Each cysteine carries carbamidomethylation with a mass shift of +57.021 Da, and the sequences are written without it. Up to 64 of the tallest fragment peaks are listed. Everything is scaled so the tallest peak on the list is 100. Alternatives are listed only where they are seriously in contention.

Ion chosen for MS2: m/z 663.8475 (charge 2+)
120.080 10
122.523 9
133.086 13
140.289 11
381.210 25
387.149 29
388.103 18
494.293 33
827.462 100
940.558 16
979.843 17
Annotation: no ion series assigned
Proposed sequence: not identified
Precursor neutral mass: 1325.680 Da

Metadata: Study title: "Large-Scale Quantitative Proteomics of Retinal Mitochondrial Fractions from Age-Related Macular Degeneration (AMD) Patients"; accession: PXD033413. Sampled organism(s): Homo sapiens. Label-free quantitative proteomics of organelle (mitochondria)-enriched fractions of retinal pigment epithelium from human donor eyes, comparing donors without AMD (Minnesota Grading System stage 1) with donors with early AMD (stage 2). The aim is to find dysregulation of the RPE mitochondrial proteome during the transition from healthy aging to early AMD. Experimental condition: material: retinal pigment epithelium, organelle-enriched fraction; clinical group: no AMD (Minnesota Grading System stage 1). Cleaved with trypsin. For these measurements the instrument was Orbitrap Fusion Lumos.